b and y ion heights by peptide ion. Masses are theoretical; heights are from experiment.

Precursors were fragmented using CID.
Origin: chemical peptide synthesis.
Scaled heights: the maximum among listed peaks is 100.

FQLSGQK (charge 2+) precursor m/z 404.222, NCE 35
147.113 3 y1
266.658 1 y5++
275.171 1 y2
276.134 51 b2
330.687 2 y6++
332.193 4 y3
389.218 9 b3
419.225 19 y4
476.250 1 b4
532.309 100 y5
533.272 33 b5
660.367 5 y6
661.330 4 b6

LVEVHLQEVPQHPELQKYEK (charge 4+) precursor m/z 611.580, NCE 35
213.160 27 b2
220.113 1 y3++
270.157 1 y6+++
276.155 1 y2
284.160 1 y4++
289.668 1 b5++
313.171 1 y7+++
342.202 4 b3
345.522 1 y8+++
346.211 1 b6++
348.190 1 y5++
391.208 1 y9+++
404.732 3 y6++
410.240 4 b7++
439.219 3 y3
441.271 2 b4
469.253 1 y7++
470.589 2 b12+++
474.761 8 b8++
499.268 12 y12+++
517.779 17 y8++
524.295 9 b9++
542.282 1 y13+++
545.954 3 b14+++
567.314 5 y4
572.822 1 b10++
578.330 4 b5
583.649 11 b15+++
622.663 2 y15+++
636.851 1 b11++
650.338 1 y10++
669.034 30 b17+++
695.372 4 y5
698.865 67 y11++
701.372 47 y17+++
705.380 7 b12++
723.388 3 b18+++
748.399 15 y12++
777.409 100 y19+++
808.456 3 y6
812.920 34 y13++
818.428 3 b14++
819.472 2 b7
874.970 2 b15++
876.949 10 y14++
937.499 1 y7
948.515 9 b8
1002.021 1 y16++
1003.047 2 b17++
1034.552 6 y8
1047.583 3 b9
1149.100 1 b19++
1171.611 1 y9
1272.695 1 b11
1396.722 1 y11

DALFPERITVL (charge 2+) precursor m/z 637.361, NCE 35
187.071 2 b2
231.170 5 y2
300.155 27 b3
301.205 2 y5++
332.218 2 y3
414.253 4 y7++
415.214 1 b7++
445.302 1 y4
447.224 30 b4
471.756 1 b8++
487.787 15 y8++
522.280 5 b9++
544.277 6 b5
544.329 6 y9++
571.814 59 b10++
601.403 2 y5
673.319 1 b6
730.446 1 y6
827.499 100 y7
829.420 5 b7
942.504 6 b8
974.567 23 y8
1043.552 16 b9
1087.651 1 y9
1142.620 3 b10
1158.688 1 y10

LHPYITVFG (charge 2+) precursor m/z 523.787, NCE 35
223.108 28 y2
251.150 1 b2
312.679 1 b5++
322.176 2 y3
348.203 1 b3
363.203 1 b6++
412.737 9 b7++
423.224 7 y4
486.271 100 b8++
511.266 1 b4
536.308 1 y5
624.350 11 b5
699.371 1 y6
725.398 4 b6
796.424 2 y7
824.466 72 b7
933.483 1 y8
971.535 1 b8

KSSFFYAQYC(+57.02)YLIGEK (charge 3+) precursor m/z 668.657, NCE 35
216.134 1 b2
225.621 1 b4++
276.155 7 y2
280.176 1 y5++
299.155 1 b5++
303.166 1 b3
333.177 67 y3
361.708 5 y6++
380.687 4 b6++
416.205 27 b7++
441.723 21 y7++
446.261 47 y4
450.235 8 b4
480.235 34 b8++
523.255 83 y8++
559.345 32 y5
561.766 52 b9++
587.284 37 y9++
597.303 45 b5
622.803 20 y10++
641.782 43 b10++
704.334 25 y11++
722.408 77 y6
723.313 50 b11++
760.366 54 b6
777.869 8 y12++
779.855 48 b12++
831.404 46 b7
836.397 81 b13++
851.403 8 y13++
864.908 10 b14++
882.439 100 y7
894.919 3 y14++
938.435 4 y15++
959.462 62 b8
1045.502 76 y8
1122.526 10 b9
1173.561 10 y9
1244.598 2 y10
1282.556 3 b10
1407.661 1 y11
1445.620 1 b11
1558.703 1 b12

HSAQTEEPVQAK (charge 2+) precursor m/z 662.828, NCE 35
218.150 3 y2
225.098 6 b2
296.135 1 b3
346.208 3 y3
392.167 1 b7++
400.711 1 y7++
424.194 3 b4
440.693 1 b8++
445.277 1 y4
451.235 1 y8++
490.228 1 b9++
525.242 3 b5
542.330 15 y5
550.783 1 y10++
554.257 1 b10++
589.775 4 b11++
594.299 1 y11++
654.284 100 b6
671.372 3 y6
783.327 18 b7
800.415 3 y7
880.380 1 b8
901.463 8 y8
979.448 8 b9
1029.521 5 y9
1100.558 18 y10
1107.506 8 b10
1178.544 5 b11
1187.590 8 y11

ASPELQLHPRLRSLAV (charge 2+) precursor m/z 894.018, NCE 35
256.129 1 b3
302.207 1 y3
385.172 2 b4
389.239 1 y4
456.293 2 y8++
498.256 5 b5
524.822 7 y9++
545.341 6 y5
565.309 2 b10++
581.364 9 y10++
621.851 1 b11++
626.314 7 b6
645.394 6 y11++
658.425 16 y6
699.902 21 b12++
701.936 100 y12++
739.398 12 b7
743.418 5 b13++
799.960 10 b14++
814.526 34 y7
814.983 34 y14++
835.478 28 b15++
858.499 18 y15++
876.457 47 b8
911.578 21 y8
973.510 3 b9
1048.637 11 y9
1129.611 9 b10
1161.721 4 y10
1242.695 4 b11
1289.780 2 y11
1398.796 1 b12
1402.864 1 y12
1485.828 1 b13
1531.907 1 y13
1628.959 1 y14

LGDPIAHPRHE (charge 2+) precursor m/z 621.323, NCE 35
285.119 3 y2
286.140 2 b3
338.170 1 y5++
352.690 1 b7++
373.688 4 y6++
383.193 1 b4
401.216 1 b8++
430.230 1 y7++
441.220 2 y3
478.757 100 y8++
479.267 100 b9++
496.277 4 b5
536.270 7 y9++
538.273 46 y4
547.796 15 b10++
564.781 4 y10++
567.314 10 b6
675.332 24 y5
704.373 28 b7
746.369 17 y6
801.425 1 b8
859.453 2 y7
956.506 3 y8
957.526 6 b9
1071.533 1 y9
1094.585 1 b10
1128.554 1 y10

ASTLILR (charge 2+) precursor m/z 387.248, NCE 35
159.076 31 b2
175.119 16 y1
260.124 7 b3
288.203 38 y2
308.213 41 y5++
351.729 2 y6++
373.208 51 b4
401.287 96 y3
486.292 28 b5
514.371 52 y4
599.376 16 b6
615.419 100 y5
702.451 4 y6

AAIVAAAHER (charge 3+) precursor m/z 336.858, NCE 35
143.081 8 b2
152.584 1 y2++
175.119 1 y1
221.114 1 y3++
256.166 3 b3
292.151 1 y5++
304.162 1 y2
327.670 7 y6++
353.206 1 b8++
355.234 1 b4
377.204 33 y7++
417.727 1 b9++
426.271 1 b5
433.746 100 y8++
441.220 1 y3
469.264 8 y9++
497.308 1 b6
512.258 1 y4
568.345 1 b7
583.295 1 y5
654.332 1 y6
753.400 1 y7

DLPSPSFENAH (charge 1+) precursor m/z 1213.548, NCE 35
341.157 1 y3
413.203 1 b4
470.199 3 y4
510.256 1 b5
597.288 1 b6
617.268 6 y5
704.300 2 y6
744.356 2 b7
801.353 53 y7
873.399 4 b8
888.385 11 y8
985.437 98 y9
987.442 5 b9
1058.479 30 b10
1098.521 100 y10

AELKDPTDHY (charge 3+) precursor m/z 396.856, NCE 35
182.081 1 y1
201.087 16 b2
217.587 1 y3++
221.637 1 b4++
268.111 1 y4++
279.150 2 b5++
314.171 1 b3
316.637 4 y5++
319.140 1 y2
327.676 1 b6++
374.151 1 y6++
378.200 1 b7++
434.167 2 y3
435.714 1 b8++
438.198 6 y7++
442.266 1 b4
494.740 100 y8++
535.215 1 y4
557.293 2 b5
559.262 8 y9++
632.267 2 y5
654.346 1 b6
747.294 3 y6
755.393 1 b7
870.420 1 b8
875.389 1 y7

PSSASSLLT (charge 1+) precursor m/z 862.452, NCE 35
272.124 2 b3
343.161 5 b4
346.234 1 y3
430.193 12 b5
433.266 1 y4
517.225 3 b6
520.298 1 y5
591.335 1 y6
630.309 28 b7
678.367 2 y7
743.393 100 b8
765.399 1 y8